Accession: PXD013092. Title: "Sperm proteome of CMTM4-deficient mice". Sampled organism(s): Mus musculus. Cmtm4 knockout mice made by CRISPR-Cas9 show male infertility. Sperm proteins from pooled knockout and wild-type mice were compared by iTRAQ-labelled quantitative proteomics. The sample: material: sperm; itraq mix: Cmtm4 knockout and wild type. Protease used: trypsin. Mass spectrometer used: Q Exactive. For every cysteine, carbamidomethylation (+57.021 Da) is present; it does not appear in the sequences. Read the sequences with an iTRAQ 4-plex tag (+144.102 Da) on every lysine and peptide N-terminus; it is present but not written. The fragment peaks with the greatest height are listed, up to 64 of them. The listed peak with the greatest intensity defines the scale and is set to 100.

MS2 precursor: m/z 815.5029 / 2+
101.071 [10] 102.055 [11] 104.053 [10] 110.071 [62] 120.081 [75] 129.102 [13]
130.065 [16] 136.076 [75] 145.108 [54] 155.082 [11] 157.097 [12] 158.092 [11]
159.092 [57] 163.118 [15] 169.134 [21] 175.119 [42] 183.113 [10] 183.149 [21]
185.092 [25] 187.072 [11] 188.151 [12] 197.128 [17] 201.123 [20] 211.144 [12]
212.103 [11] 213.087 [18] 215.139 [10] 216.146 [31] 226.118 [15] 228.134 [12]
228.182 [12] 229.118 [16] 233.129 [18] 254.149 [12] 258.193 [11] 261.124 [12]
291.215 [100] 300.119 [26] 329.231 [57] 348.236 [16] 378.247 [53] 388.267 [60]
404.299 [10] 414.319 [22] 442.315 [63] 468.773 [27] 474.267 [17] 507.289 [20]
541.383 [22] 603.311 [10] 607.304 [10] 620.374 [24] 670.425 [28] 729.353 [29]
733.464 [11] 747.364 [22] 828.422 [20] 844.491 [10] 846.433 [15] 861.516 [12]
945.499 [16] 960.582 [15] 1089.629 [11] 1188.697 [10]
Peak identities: y1 +K = 291.215, y2 +S = 378.247, y3 +E = 507.289, y4 +L = 620.374, y5 +L = 733.464, y6 +Q = 861.516, y7 +V = 960.582, y8 +E = 1089.629, y9 +V = 1188.697, b1 +A = 216.146, b2 +L = 329.231, b3 +L = 442.315, b4 +V = 541.383, b5 +E = 670.425, y6-NH3 = 844.491, a1 = 188.151, a3 = 414.319, Imm-Q = 101.071, Imm-E = 102.055, whole tag = 145.108
Proposed peptide: ALLVEVQLLESK (99%)
Modifications: only the fixed ones | Calculated mass: 1628.9956 Da | Intensity explained: 37% | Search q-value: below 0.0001 | From protein: 26S proteasome non-ATPase regulatory subunit 11 (Psmd11, Q8BG32)